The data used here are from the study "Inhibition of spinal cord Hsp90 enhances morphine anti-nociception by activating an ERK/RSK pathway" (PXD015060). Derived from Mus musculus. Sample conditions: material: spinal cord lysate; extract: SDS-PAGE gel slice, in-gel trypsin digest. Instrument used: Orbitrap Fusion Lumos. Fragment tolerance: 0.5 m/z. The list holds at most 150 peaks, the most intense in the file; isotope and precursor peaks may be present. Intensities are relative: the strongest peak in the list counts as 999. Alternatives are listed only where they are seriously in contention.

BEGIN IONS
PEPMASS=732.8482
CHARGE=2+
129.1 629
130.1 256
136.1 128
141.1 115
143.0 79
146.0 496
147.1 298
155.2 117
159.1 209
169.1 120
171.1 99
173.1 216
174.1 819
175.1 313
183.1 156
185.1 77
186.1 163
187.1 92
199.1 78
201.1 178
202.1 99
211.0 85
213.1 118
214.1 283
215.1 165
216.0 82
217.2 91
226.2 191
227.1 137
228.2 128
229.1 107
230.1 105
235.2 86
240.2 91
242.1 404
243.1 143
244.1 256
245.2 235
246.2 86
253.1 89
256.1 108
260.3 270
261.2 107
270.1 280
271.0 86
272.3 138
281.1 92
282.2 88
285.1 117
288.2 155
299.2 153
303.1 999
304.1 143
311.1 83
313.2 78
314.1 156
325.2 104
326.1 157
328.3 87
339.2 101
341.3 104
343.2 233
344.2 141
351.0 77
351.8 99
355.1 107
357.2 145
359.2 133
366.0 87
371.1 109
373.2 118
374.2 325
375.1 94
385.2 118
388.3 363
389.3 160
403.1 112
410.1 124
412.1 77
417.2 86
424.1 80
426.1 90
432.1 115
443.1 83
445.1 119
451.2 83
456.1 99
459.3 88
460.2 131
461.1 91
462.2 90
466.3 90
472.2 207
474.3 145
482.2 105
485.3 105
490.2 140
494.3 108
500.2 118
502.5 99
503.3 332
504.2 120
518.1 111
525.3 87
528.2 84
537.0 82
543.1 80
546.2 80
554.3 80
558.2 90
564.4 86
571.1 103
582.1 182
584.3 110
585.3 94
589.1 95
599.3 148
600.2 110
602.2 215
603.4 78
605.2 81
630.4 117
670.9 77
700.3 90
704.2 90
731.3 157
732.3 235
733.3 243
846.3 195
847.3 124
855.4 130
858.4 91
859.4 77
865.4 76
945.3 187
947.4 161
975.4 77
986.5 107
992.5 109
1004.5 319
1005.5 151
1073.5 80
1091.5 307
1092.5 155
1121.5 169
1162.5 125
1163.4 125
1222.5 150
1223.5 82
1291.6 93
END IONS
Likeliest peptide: [Acetyl]-MEASGTDEVDKLK, 99%
PTMs: acetylation on the N-terminus
Elemental formula: C60H101N15O25S
Backbone bonds with an ion: 10 of 12
Taxon: Mus musculus
Precursor neutral mass: 1463.682 Da
Order taken from the database: D7-V9
Ion assignments: y1-H2O at 129.1, a1 at 146.0, y1 at 147.1, b1 at 174.1, y2 at 260.3, b2-H2O at 285.1, b2 at 303.1, b3 at 374.2, b3 13C at 375.1, y3 at 388.3, y7²⁺ at 424.1, b4-H2O at 443.1, b4 at 461.1, y4-H2O at 485.3, a5 at 490.2, b5-H2O at 500.2, y4 at 503.3, y4 13C at 504.2, b5 at 518.1, y10²⁺ at 546.2, y8 at 947.4, y9-H2O at 986.5, y9 at 1004.5, y9 13C at 1005.5, y10 at 1091.5, y10 13C at 1092.5, y12 at 1291.6